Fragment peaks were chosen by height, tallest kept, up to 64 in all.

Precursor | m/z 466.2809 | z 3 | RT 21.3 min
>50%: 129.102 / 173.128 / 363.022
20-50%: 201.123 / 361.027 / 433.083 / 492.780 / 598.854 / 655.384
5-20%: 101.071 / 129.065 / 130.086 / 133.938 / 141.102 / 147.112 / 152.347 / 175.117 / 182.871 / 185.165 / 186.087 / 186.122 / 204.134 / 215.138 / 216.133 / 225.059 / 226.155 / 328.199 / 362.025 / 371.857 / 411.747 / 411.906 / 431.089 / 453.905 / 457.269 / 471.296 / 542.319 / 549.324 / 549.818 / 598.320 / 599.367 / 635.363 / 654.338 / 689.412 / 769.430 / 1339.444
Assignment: TVVISKNPSAKPR, 99%
Elemental formula: C61H109N19O18
Calculated monoisotopic mass: 1395.8198 Da
Precursor mass error: +0.8 ppm
Protein match: Nischarin (Nisch, Q80TM9)
Species: Mus musculus
Peak identities: 173.128 [a2]; 175.117 [y1]; 201.123 [b2]; 328.199 [y6 2+]; 471.296 [y4]; 492.780 [y9 2+]; 549.324 [y10 2+]; 598.854 [y11 2+]; 655.384 [y6]; 769.430 [y7]

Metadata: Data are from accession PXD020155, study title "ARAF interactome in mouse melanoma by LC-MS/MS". In terms of species, the sample is from Mus musculus. The sample: strain: NRAS-mutated mouse melanoma cells; material: cultured melanoma cells; medium: HAM F-12 with 10% fetal bovine serum; extract: anti-ARAF immunoprecipitation, on-bead tryptic digest. Cleaved with trypsin. Instrument = Q Exactive HF-X; fragmentation = HCD.